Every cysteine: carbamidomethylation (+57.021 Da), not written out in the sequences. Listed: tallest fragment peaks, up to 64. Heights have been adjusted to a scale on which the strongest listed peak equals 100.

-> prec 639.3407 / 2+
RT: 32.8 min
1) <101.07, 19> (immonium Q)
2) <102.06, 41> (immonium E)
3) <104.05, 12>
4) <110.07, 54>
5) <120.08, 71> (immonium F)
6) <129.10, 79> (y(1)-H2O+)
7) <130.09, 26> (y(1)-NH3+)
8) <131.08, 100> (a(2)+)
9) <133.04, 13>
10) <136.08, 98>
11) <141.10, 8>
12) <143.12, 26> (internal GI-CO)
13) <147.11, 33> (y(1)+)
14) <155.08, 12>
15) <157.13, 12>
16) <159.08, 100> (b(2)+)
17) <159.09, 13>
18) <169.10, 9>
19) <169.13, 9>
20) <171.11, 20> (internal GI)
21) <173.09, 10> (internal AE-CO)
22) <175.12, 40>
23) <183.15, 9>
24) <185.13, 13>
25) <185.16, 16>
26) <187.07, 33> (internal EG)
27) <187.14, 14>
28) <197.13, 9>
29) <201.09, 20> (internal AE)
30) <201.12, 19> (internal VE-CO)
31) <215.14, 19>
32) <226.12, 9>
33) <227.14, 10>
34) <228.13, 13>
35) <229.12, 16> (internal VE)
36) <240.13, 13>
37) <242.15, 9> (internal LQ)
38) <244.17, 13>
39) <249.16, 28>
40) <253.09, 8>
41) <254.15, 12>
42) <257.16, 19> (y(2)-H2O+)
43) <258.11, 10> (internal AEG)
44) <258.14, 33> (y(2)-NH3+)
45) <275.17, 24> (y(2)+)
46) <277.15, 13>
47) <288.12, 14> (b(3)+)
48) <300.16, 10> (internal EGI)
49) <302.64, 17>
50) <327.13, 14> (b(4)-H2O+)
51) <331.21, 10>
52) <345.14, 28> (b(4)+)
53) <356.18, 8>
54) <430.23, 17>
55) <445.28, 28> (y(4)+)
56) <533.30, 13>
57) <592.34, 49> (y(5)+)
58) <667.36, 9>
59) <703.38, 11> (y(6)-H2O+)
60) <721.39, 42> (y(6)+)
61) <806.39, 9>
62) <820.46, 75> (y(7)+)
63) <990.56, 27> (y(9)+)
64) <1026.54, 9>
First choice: SAEGIVEFGLQK (0.99)
Modifications: none
Chemical formula: C57H92N14O19
Calculated monoisotopic mass: 1276.6663 Da
Precursor mass error: +0.4 ppm
Cleavages seen: 9 of 11
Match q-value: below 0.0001
Protein: protein disulfide-isomerase (EmuJ_001002700, A0A068YG56)
Protein positions: 271-282
Precursor neutral mass: 1276.667 Da

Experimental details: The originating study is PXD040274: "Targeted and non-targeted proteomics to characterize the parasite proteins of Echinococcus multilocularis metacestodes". Sample from Echinococcus multilocularis. Sample conditions: material: metacestode vesicle tissue; method: nanoLC C18, Q Exactive, data-dependent label-free. The digesting enzyme was trypsin. For these spectra the fragmentation method was HCD.